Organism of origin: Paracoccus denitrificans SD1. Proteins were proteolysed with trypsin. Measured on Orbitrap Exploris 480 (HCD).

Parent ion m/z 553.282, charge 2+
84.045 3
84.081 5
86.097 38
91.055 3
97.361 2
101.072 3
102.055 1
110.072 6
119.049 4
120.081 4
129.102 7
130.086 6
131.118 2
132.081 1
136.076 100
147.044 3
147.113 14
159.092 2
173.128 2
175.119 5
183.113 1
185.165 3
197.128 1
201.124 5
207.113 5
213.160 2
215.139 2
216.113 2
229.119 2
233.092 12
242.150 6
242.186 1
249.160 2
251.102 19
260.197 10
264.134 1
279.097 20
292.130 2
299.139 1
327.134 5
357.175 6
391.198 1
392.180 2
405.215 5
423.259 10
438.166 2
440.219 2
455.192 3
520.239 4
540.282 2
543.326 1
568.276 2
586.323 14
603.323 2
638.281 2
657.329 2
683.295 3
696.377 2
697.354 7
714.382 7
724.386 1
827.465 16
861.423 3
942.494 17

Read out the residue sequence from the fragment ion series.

The precursor m/z of 553.282 at charge 2+ translates to a neutral mass of 1104.549 Da.

y series | from C-terminus | start H2O + H+ (19.018):
y1 147.113: +128.095 = K
y2 260.197: +113.084 = L/I
y3 423.259: +163.062 = Y
y4 586.323: +163.064 = Y
y5 714.382: +128.059 = Q
y6 827.465: +113.083 = L/I
y7 942.494: +115.029 = D
MH+ minus the last y ion: 163.06 = Y

b series, N-terminal end first, starting from the mass of a proton (1.007):
b2 279.097: +278.090 = possibly D + Y, or F + M, or M + M(+15.99)
b3 392.180: +113.083 = L/I
b4 520.239: +128.059 = Q

Result: YDLQYYLK, 1104.549 Da (calculated). The ladders do not distinguish L from I.

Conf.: confident
Peak labels: 136.076: immonium Y; 86.097: immonium L/I; 279.097: b2; 251.102: a2; 942.494: y7; 827.465: y6; 147.113: y1; 586.323: y4; 260.197: y2; 423.259: y3; 714.382: y5; 129.102: y1-H2O; 697.354: y5-NH3; 242.150: internal-LQ; 357.175: internal-DLQ; 130.086: y1-NH3; 84.081: immonium K-NH3; 201.124: internal-DL-CO; 327.134: internal-YY; 405.215: internal-LQY; 520.239: b4; 455.192: internal-QYY; 101.072: immonium Q; 84.045: immonium Q-NH3; 292.130: internal-QY; 568.276: internal-LQYY; 392.180: b3; 229.119: internal-DL; 440.219: internal-YYL; 264.134: internal-QY-CO; 299.139: internal-YY-CO; 242.186: y2-H2O